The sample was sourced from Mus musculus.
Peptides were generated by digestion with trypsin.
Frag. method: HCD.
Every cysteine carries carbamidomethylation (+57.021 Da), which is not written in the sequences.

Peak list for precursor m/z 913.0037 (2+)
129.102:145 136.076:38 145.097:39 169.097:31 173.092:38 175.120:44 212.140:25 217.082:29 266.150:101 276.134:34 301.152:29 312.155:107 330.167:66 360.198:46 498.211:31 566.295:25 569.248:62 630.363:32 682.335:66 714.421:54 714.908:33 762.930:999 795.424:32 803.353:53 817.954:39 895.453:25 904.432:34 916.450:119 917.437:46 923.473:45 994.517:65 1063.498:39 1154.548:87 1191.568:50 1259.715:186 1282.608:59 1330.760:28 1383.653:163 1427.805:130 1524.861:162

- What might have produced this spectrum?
  TAQPPAPTFSLLQIGQR
ID confidence: 99%

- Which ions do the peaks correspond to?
  175.120 = y1; 360.198 = y3; 714.421 = y6; 1259.715 = y11; 630.363 = y11++; 1330.760 = y12; 1427.805 = y13; 1524.861 = y14; 762.930 = y14++; 173.092 = b2; 301.152 = b3; 566.295 = b6; 817.954 = y15-H2O++; 145.097 = a2; 169.097 = int PA; 266.150 = int PPA

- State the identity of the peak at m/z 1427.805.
  The m/z 1427.805 peak is y13, meaning the last 13 residues (PAPTFSLLQIGQR), charge 1+.

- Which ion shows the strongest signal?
  The peak at m/z 762.930 comes from y14++, that is, the last 14 residues (PPAPTFSLLQIGQR), charge 2+.

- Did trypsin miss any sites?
  No, none.